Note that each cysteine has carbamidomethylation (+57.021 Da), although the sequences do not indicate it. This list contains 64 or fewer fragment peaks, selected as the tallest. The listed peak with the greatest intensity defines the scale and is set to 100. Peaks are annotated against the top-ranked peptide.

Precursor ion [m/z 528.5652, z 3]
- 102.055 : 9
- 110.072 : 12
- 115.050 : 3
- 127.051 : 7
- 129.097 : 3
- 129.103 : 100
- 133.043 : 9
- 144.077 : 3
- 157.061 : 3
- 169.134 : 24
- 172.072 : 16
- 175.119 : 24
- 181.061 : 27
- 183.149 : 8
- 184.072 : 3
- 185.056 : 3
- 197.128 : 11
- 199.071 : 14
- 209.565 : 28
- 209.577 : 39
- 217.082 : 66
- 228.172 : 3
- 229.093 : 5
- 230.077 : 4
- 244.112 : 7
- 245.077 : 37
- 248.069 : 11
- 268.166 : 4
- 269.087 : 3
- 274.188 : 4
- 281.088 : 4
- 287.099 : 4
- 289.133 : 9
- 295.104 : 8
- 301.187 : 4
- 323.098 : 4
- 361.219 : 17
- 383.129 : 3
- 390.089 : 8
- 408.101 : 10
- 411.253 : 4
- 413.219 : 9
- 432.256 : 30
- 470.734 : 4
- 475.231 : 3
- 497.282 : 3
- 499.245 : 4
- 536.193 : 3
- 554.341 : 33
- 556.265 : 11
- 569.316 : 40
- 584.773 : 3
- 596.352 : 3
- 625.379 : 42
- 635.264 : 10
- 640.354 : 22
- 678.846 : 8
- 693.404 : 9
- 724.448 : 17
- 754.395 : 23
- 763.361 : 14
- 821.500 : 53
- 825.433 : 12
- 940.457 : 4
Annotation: 175.12 -> y1 | 274.19 -> y2 | 361.22 -> y3 | 432.26 -> y4 | 569.32 -> y5 | 640.35 -> y6 | 754.40 -> y7 | 825.43 -> y8 | 413.22 -> y8++ | 940.46 -> y9 | 470.73 -> y9++ | 499.25 -> y10++ | 556.27 -> y12++ | 584.77 -> y13++ | 245.08 -> b2 | 217.08 -> a2 | 172.07 -> int GGG | 229.09 -> int NGG | 230.08 -> int GGD | 287.10 -> int GGGD | 102.06 -> immonium E | 110.07 -> immonium H
Candidate: DENGGGGGDANAHASVR (0.99)
Elemental formula: C60H94N24O27
Share of listed intensity explained: 39%
Bond coverage: 13 of 16
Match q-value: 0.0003
Observed mass: 1582.674 Da
Order not shown by the fragments: D1-E2, N3-G4
Another precursor seems to contribute: KVCSCKPVAPRPGK (3+), giving 228.17 -> b2 | 301.19 -> y3 | 475.23 -> b4 | 554.34 -> y5 | 625.38 -> y6 | 635.26 -> b5 | 724.45 -> y7 | 763.36 -> b6 | 821.50 -> y8

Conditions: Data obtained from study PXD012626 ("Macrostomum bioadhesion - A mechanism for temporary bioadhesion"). Species sampled: Macrostomum lignano. Sample conditions: strain: DV1; material: tail tissue; extract: deglycosylated. Digestion enzyme: trypsin. Acquisition details: instrument Q Exactive, fragmentation HCD.